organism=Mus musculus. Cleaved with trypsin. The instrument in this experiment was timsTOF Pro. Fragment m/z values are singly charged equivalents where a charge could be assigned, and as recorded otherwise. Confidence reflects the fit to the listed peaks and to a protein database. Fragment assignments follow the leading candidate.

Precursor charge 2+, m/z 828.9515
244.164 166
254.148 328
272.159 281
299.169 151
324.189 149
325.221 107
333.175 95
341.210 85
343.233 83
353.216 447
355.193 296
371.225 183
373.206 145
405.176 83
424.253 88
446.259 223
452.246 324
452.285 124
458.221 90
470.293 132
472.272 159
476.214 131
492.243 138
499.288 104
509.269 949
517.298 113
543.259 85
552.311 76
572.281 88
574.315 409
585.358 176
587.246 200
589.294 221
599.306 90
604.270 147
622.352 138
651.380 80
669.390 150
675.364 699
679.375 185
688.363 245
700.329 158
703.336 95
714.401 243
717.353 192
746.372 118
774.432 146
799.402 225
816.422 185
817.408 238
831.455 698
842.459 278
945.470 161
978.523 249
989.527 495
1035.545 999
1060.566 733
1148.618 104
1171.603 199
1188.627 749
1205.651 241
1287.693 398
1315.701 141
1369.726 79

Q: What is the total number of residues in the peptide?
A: The peptide is 17 residues long.

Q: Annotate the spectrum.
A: y3 (333.175); y4 (446.259); y5 (517.298); y6 (574.315); y7 (675.364); y8 (774.432); y9 (831.455); y10 (978.523); y11 (1035.545); y12 (1148.618); y13 (1205.651); b3 (324.189); b4 (452.246); b5 (509.269); b6 (622.352); b7 (679.375); y5-H2O (499.288); y13-NH3 (1188.627); y14-H2O (1315.701); b5-NH3 (492.243); a4 (424.253); a7 (651.380); int LQG (299.169)

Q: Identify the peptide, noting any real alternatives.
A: [-17.0265]-QVLQGLGFGVTGALDAK 99%

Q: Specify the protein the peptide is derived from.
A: Serine (or cysteine) peptidase inhibitor, clade A (alpha-1 antiproteinase, antitrypsin), member 16 (Serpina16, D3Z660), residues 92 to 108.

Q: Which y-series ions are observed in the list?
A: y3, y4, y5, y6, y7, y8, y9, y10, y11, y12 and y13.

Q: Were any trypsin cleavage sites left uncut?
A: No missed sites.